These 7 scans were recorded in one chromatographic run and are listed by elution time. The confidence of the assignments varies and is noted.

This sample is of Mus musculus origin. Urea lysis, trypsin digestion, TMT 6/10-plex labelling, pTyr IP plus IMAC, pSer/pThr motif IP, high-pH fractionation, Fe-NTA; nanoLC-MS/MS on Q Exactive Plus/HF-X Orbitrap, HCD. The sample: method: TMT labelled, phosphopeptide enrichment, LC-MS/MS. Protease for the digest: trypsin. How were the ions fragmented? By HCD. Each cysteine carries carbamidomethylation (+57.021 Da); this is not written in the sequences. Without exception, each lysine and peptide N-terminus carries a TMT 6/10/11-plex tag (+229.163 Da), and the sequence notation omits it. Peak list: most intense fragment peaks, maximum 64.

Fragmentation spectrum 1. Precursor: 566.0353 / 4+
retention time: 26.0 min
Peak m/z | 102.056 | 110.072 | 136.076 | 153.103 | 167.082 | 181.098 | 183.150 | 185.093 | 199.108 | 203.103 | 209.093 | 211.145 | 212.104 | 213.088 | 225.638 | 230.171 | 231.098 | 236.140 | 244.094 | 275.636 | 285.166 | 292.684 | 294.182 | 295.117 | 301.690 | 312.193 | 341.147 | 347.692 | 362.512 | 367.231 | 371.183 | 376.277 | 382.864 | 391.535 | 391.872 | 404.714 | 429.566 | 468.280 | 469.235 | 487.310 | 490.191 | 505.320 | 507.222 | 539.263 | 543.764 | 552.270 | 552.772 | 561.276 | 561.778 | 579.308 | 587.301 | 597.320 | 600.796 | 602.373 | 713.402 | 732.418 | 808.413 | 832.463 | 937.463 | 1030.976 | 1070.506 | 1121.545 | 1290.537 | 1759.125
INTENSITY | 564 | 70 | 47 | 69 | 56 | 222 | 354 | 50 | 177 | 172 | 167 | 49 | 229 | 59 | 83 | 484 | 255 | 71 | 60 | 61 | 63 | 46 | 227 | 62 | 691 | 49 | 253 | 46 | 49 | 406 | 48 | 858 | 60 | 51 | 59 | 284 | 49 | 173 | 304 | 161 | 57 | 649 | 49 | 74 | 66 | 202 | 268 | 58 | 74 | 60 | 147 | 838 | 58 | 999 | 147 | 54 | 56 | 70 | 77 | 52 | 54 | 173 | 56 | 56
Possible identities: {"HTEPNETT(+79.97)PLTEPEK": "60%", "HTEPNET(+79.97)TPLTEPEK": "35%"}
The peaks do not settle the modification site.
Organism: Mus musculus
Peak annotations (best match): 102.056 = E immonium, 110.072 = H immonium, 183.150 = internal PL-CO, 203.103 = internal TE-CO, 211.145 = internal PL, 212.104 = internal PN, 213.088 = internal TE-H2O, 225.638 = b_2-H2O++, 230.171 = intact tag, 231.098 = internal TE, 244.094 = internal NE, 292.684 = y_3-H2O++, 294.182 = internal PLT-H2O, 301.690 = y_3++, 312.193 = internal PLT, 341.147 = internal EPN, 347.692 = b_4++, 367.231 = b_1, 376.277 = y_1, 404.714 = b_5++, 468.280 = b_2, 469.235 = b_6++, 487.310 = y_2-H2O, 505.320 = y_2, 561.276 = b_8-H3PO4++, 561.778 = precursor-NH3++++, 579.308 = b_3-H2O, 597.320 = b_3, 602.373 = y_3, 713.402 = y_4-H2O, 808.413 = b_5, 832.463 = y_5, 937.463 = b_6, 1121.545 = b_8-H3PO4

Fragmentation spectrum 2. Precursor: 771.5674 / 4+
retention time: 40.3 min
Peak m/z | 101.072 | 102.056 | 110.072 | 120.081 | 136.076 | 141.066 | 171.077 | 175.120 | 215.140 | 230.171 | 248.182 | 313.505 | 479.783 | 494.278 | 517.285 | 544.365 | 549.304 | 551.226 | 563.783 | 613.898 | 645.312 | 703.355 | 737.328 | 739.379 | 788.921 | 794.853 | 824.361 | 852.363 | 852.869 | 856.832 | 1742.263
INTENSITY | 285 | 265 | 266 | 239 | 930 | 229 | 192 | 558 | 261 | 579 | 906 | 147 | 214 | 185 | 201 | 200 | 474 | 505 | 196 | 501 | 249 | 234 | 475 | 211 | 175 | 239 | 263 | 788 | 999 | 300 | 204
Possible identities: {"RYEPYGMYS(+79.97)DDDANSDASSVCSER": "85%"}
Organism: Mus musculus
Peak annotations: 102.056 = E immonium, 136.076 = Y immonium, 175.120 = y_1, 230.171 = intact tag, 551.226 = y_4, 563.783 = b_7++, 645.312 = b_8++, 737.328 = y_6, 794.853 = b_11-H3PO4++, 824.361 = y_7, 852.363 = b_12-H3PO4++, 852.869 = b_12-H3PO4++ isotope

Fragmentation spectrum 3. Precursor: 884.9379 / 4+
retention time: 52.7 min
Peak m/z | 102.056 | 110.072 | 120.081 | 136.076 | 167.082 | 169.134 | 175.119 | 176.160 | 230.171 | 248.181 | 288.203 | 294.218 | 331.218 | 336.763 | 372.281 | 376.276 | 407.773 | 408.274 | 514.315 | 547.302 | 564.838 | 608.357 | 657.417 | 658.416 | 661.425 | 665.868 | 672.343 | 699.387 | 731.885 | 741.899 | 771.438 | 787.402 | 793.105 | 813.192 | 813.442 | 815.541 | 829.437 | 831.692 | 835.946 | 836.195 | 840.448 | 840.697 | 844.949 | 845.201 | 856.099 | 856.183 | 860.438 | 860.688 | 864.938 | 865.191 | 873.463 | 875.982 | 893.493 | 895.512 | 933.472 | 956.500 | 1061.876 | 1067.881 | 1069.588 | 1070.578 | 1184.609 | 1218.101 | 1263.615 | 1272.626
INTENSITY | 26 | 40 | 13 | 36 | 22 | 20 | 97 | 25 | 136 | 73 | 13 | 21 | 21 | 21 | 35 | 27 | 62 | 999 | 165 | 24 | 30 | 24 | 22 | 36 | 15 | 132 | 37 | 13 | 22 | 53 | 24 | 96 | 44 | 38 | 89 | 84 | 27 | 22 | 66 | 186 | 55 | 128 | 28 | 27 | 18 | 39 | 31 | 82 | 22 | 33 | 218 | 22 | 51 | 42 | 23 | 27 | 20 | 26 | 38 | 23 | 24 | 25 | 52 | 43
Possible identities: {"KLDPDTSDCT(+79.97)PEKDLT(+79.97)PTQCVLR": "98%"}
Organism: Mus musculus
Peak annotations: 102.056 = E immonium, 175.119 = y_1, 230.171 = intact tag, 288.203 = y_2, 294.218 = b_1++, 408.274 = b_3++, 514.315 = b_5++, 547.302 = y_4, 564.838 = b_6++, 608.357 = b_7++, 665.868 = b_8++, 699.387 = internal PEKD, 771.438 = y_11-H3PO4++, 787.402 = b_10-H3PO4++, 815.541 = b_3, 860.438 = precursor-H3PO4++++, 860.688 = precursor-H3PO4++++ isotope, 873.463 = y_7, 933.472 = y_13++, 956.500 = y_8-H3PO4, 1069.588 = y_9-H3PO4, 1184.609 = y_10-H3PO4

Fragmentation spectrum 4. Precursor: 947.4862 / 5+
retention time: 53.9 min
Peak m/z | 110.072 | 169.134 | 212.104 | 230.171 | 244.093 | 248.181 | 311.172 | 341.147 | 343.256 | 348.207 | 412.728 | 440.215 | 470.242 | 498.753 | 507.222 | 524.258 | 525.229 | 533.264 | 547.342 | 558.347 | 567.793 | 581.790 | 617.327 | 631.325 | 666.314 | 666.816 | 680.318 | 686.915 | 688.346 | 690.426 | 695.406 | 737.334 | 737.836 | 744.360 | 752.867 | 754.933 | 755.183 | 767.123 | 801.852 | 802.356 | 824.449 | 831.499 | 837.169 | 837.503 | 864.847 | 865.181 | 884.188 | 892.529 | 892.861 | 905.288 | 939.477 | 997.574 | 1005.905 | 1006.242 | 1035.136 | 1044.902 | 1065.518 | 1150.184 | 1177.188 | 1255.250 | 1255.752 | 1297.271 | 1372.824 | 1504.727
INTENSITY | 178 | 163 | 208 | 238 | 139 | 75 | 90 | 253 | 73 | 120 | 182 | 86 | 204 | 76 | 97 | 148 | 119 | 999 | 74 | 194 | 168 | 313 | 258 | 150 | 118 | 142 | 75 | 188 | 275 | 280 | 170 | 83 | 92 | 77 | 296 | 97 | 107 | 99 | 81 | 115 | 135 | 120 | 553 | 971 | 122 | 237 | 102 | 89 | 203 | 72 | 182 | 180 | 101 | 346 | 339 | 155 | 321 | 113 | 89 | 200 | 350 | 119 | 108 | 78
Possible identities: {"ITNHEDGS(+79.97)PVNEPNETT(+79.97)PLTEPEKLPLKEENGK": "85%", "ITNHEDGS(+79.97)PVNEPNET(+79.97)TPLTEPEKLPLKEENGK": "15%"}
The peaks do not settle the modification site.
Organism: Mus musculus
Peak annotations (best match): 110.072 = H immonium, 212.104 = internal PN, 230.171 = intact tag, 244.093 = internal NE, 311.172 = internal PVN, 341.147 = internal NEP, 343.256 = b_1, 348.207 = b_4++, 412.728 = b_5++, 440.215 = internal PVNE, 470.242 = b_6++, 498.753 = b_7++, 533.264 = b_8-H3PO4++, 547.342 = y_3, 558.347 = b_3, 581.790 = b_9-H3PO4++, 631.325 = b_10-H3PO4++, 680.318 = b_10++, 686.915 = y_8++, 688.346 = b_11-H3PO4++, 690.426 = y_12+++, 695.406 = b_4, 737.334 = b_11++, 737.836 = b_11++ isotope, 752.867 = b_12-H3PO4++, 767.123 = y_14+++, 801.852 = b_12++, 802.356 = b_12++ isotope, 824.449 = b_5, 837.169 = y_16+++, 837.503 = y_16+++ isotope, 939.477 = b_6, 1035.136 = y_12++, 1065.518 = b_8-H3PO4, 1150.184 = y_14++, 1255.250 = y_16++, 1255.752 = y_16++ isotope, 1372.824 = y_8, 1504.727 = b_12-H3PO4

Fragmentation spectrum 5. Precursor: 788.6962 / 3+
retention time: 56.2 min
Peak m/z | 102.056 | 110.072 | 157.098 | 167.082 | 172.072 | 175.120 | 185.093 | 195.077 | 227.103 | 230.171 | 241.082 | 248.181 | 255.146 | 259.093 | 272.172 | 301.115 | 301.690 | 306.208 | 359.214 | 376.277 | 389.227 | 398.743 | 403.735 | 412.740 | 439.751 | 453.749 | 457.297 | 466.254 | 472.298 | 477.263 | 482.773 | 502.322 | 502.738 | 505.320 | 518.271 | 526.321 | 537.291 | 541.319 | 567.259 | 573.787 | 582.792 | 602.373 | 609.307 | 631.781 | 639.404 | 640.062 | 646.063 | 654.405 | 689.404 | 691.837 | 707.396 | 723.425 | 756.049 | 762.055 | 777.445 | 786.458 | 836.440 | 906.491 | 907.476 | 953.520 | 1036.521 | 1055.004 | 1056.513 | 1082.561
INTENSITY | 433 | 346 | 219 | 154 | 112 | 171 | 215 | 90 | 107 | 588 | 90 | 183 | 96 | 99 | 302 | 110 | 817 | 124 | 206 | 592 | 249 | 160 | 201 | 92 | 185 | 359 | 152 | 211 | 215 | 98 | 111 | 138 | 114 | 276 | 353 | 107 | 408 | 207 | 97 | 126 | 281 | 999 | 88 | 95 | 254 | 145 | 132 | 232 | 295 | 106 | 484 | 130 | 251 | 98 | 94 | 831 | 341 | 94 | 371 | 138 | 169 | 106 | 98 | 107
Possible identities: {"ELS(+79.97)LS(+79.97)TEEGNEPSPEK": "50%", "ELS(+79.97)LST(+79.97)EEGNEPSPEK": "40%", "ELSLS(+79.97)T(+79.97)EEGNEPSPEK": "5%"}
The peaks do not settle the modification site.
Organism: Mus musculus
Peak annotations (best match): 102.056 = E immonium, 230.171 = intact tag, 301.115 = internal EGN, 301.690 = y_3++, 359.214 = b_1, 376.277 = y_1, 472.298 = b_2, 505.320 = y_2, 541.319 = b_3-H3PO4, 602.373 = y_3, 654.405 = b_4-H3PO4, 689.404 = y_4, 786.458 = y_5

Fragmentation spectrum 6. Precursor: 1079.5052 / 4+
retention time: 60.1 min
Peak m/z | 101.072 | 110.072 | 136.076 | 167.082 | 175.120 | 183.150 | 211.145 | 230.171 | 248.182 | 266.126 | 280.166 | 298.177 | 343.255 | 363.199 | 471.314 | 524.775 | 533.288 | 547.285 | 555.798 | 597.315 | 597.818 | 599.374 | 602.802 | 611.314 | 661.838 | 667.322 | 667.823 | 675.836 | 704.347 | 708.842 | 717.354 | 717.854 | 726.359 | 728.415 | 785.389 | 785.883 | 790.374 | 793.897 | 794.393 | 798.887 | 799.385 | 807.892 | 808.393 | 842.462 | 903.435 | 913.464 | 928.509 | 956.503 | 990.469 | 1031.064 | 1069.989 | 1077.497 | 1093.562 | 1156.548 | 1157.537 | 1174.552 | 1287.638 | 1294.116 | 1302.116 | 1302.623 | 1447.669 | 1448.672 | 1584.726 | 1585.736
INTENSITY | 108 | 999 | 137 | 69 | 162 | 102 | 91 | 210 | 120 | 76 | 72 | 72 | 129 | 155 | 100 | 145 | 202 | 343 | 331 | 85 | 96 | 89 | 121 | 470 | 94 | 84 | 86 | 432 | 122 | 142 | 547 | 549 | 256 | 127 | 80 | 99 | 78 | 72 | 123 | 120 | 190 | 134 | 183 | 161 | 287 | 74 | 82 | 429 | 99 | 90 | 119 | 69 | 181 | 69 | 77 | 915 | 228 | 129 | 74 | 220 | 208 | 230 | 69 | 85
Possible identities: {"LQQENNHQETYPLSVS(+79.97)PVENNHCLPSSPWQESTR": "70%", "LQQENNHQETYPLS(+79.97)VSPVENNHCLPSSPWQESTR": "20%"}
The peaks do not settle the modification site.
Organism: Mus musculus
Peak annotations (best match): 101.072 = Q immonium, 110.072 = H immonium, 136.076 = Y immonium, 175.120 = y_1, 183.150 = internal PL-CO, 211.145 = internal PL, 230.171 = intact tag, 266.126 = internal HQ, 280.166 = internal PLS-H2O, 298.177 = internal PLS, 343.255 = b_1, 363.199 = y_3, 471.314 = b_2, 547.285 = b_7++, 599.374 = b_3, 602.802 = b_8-NH3++, 611.314 = b_8++, 667.322 = b_9-NH3++, 667.823 = b_9-NH3++ isotope, 675.836 = b_9++, 717.354 = b_10-H2O++, 717.854 = b_10-H2O++ isotope, 726.359 = b_10++, 728.415 = b_4, 798.887 = b_11-H2O++, 799.385 = b_11-NH3++, 807.892 = b_11++, 808.393 = b_11++ isotope, 842.462 = b_5, 903.435 = y_7, 928.509 = a_6, 956.503 = b_6, 990.469 = y_8, 1077.497 = y_9, 1093.562 = b_7, 1156.548 = y_10-H2O, 1174.552 = y_10, 1287.638 = y_11, 1302.116 = y_23-H3PO4++, 1302.623 = y_23-H3PO4++ isotope, 1447.669 = y_12, 1448.672 = y_12 isotope, 1584.726 = y_13, 1585.736 = y_13 isotope

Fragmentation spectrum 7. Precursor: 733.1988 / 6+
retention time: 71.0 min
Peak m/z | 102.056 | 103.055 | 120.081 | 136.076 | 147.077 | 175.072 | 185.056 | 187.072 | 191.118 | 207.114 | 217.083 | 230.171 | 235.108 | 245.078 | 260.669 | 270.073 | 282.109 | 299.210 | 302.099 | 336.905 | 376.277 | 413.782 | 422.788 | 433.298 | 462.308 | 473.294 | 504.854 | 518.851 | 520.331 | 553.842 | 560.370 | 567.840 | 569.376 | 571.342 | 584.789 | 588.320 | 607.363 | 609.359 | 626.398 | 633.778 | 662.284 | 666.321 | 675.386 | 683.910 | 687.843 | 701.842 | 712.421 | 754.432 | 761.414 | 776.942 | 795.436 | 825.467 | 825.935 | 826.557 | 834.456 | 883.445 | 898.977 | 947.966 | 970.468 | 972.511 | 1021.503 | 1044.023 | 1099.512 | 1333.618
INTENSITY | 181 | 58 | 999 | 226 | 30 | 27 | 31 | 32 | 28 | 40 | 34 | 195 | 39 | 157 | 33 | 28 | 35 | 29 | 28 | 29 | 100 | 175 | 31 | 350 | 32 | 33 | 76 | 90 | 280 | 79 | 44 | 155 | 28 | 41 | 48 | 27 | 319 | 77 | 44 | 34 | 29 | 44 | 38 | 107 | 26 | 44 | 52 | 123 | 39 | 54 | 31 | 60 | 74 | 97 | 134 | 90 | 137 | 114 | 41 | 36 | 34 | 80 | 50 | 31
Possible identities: {"VKAS(+79.97)PITNDGEDEFVPS(+79.97)DGLDKDEYAFSSGK": "70%", "VKAS(+79.97)PITNDGEDEFVPSDGLDKDEY(+79.97)AFSSGK": "30%"}
The peaks do not settle the modification site.
Organism: Mus musculus
Peak annotations (best match): 102.056 = E immonium, 120.081 = F immonium, 136.076 = Y immonium, 147.077 = internal SS-CO, 175.072 = internal SS, 187.072 = internal GE, 207.114 = internal YA-CO, 217.083 = internal ED-CO, 230.171 = intact tag, 235.108 = internal YA, 245.078 = internal ED, 260.669 = y_3++, 302.099 = internal DGE, 376.277 = y_1, 413.782 = b_4-H3PO4++, 433.298 = y_2, 462.308 = b_5-H3PO4++, 473.294 = internal DK, 518.851 = b_6-H3PO4++, 520.331 = y_3, 567.840 = b_6++, 569.376 = b_7-H3PO4++, 588.320 = internal DKD, 607.363 = y_4, 609.359 = b_7-H2O++, 626.398 = b_8-H3PO4++, 675.386 = b_8++, 683.910 = b_9-H3PO4++, 712.421 = b_10-H3PO4++, 754.432 = y_5, 761.414 = b_10++, 776.942 = b_11-H3PO4++, 795.436 = y_10++, 825.467 = y_6, 825.935 = b_11++, 826.557 = b_4-H3PO4, 834.456 = b_12-H3PO4++, 883.445 = b_12++, 898.977 = b_13-H3PO4++, 947.966 = b_13++, 972.511 = b_14-H3PO4++, 1021.503 = b_14++